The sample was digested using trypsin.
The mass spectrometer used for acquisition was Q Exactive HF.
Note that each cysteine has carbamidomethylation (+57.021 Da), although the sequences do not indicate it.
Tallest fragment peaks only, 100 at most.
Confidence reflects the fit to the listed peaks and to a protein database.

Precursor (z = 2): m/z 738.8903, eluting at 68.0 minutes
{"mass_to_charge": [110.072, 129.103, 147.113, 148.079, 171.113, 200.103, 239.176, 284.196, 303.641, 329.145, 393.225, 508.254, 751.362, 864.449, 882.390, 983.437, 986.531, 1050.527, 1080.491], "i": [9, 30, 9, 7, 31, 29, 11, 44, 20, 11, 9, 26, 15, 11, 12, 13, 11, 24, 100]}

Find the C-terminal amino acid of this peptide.
Arginine, symbol R.

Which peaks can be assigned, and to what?
393.225 = y3 +FAR, 508.254 = y4 +D, 882.390 = y8, 983.437 = y9 +T, 1080.491 = y10 +P, 171.113 = b2 +VA, 284.196 = b3 +I

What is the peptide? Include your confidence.
* VAIIPTGTTN(+0.98)DFAR (0.95)

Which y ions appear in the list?
y3, y4, y8, y9 and y10.

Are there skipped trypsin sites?
No.

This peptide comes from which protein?
Diacylglycerol kinase (IGS65_001005, A0AAX1K3L6), residues 91 to 104.